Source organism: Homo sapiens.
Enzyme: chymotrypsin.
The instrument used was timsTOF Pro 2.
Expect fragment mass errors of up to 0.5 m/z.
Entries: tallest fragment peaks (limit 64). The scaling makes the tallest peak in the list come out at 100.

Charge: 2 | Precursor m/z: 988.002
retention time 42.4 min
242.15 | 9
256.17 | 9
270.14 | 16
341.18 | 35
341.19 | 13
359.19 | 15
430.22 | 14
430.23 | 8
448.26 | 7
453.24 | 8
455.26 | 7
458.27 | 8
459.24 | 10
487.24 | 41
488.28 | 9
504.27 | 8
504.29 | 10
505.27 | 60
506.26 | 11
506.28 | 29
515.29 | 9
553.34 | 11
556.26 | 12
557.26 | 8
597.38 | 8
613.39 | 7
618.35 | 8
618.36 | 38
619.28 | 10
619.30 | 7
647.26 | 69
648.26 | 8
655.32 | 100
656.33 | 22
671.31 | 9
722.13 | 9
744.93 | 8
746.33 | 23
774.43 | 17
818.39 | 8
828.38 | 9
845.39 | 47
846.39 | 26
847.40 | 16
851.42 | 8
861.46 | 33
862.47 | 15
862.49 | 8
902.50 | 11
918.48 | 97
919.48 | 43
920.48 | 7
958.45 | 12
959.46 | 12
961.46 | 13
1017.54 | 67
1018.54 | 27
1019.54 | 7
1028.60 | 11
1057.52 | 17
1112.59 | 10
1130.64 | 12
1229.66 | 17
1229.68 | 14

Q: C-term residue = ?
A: Tryptophan, written W.

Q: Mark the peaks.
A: 270.14: b3-H2O, 341.18: b4-H2O, 359.19: b4, 430.22: b5, 448.26: y3, 459.24: a6, 487.24: b6, 505.27: y4, 506.26: y4 isotope, 618.36: y5, 647.26: b7, 648.26: b7 isotope, 744.93: y14^2, 746.33: b8, 774.43: y7, 845.39: b9, 846.39: b9 isotope, 861.46: y8, 862.47: y8 isotope, 918.48: y9, 919.48: y9 isotope, 958.45: b10, 1017.54: y10, 1018.54: y10 isotope, 1057.52: b11, 1112.59: y11-H2O, 1130.64: y11, 1229.66: y12

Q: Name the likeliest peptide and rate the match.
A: [Acetyl]-ASSAAGC[Carbamidomethyl]VVIVGSGVIGRSW [99%]

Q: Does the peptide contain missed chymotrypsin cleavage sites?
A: Zero missed sites.

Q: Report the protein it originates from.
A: Lambda-crystallin homolog (CRYL1, Q9Y2S2), residues 2 to 21.

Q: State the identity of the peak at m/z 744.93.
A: The peak at m/z 744.93 is the ion y14^2, which here means the last 14 residues (CVVIVGSGVIGRSW), charge 2+.